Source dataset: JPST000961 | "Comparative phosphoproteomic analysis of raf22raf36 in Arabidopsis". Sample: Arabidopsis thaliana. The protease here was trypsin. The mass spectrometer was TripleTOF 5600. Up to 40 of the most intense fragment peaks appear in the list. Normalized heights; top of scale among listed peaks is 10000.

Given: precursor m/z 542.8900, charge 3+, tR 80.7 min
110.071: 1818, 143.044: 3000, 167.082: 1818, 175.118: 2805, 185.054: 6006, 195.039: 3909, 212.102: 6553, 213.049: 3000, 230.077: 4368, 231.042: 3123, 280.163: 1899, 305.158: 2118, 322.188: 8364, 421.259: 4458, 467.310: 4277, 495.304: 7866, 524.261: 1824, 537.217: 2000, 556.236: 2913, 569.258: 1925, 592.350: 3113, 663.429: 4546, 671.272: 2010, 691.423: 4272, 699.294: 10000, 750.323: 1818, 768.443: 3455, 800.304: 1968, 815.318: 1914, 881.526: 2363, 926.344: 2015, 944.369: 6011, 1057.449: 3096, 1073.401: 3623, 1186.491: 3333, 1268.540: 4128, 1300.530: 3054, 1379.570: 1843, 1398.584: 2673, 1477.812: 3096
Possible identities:
* DNPNIEDC[Glutathione]VFR (confidence 65%)
Measured neutral mass: 1625.648 Da
Peak labels: 175.118 y1, 212.102 int NP, 213.049 b2-NH3, 230.077 b2, 305.158 y2-NH3, 322.188 y2, 421.259 y3, 537.217 p-NH3(3+), 569.258 int PNIED, 699.294 y9(2+), 926.344 y5-H2O, 944.369 y5, 1073.401 y6, 1186.491 y7, 1300.530 y8, 1379.570 y9-H2O